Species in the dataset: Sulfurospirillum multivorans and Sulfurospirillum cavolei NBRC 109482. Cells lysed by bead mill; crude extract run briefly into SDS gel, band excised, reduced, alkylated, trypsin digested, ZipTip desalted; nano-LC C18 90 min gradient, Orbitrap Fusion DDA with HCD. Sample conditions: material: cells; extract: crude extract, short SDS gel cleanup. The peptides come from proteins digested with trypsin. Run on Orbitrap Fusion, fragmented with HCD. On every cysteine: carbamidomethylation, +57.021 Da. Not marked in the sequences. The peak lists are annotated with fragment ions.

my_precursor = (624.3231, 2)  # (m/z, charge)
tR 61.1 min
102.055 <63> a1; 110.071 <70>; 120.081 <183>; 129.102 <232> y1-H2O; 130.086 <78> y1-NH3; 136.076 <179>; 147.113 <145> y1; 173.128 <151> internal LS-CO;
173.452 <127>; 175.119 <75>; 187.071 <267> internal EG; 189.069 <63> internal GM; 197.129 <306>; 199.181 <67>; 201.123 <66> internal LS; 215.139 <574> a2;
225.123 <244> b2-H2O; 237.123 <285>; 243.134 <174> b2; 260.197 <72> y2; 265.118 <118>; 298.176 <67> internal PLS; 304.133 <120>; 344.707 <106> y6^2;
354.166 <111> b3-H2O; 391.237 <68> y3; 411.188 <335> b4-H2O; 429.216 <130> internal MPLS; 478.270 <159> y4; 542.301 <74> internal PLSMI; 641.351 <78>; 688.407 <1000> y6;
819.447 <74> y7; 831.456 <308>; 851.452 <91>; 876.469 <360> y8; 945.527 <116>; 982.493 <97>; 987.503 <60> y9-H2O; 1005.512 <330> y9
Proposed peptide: ELEGMPLSMIK (0.99)
Mods: none | Molecular formula: C54H94N12O17S2 | Intensity explained: 69% | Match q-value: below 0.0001 | Species: Sulfurospirillum multivorans | Measured neutral mass: 1246.632 Da | Residues whose order the peaks leave open: E1-L2, P6-L7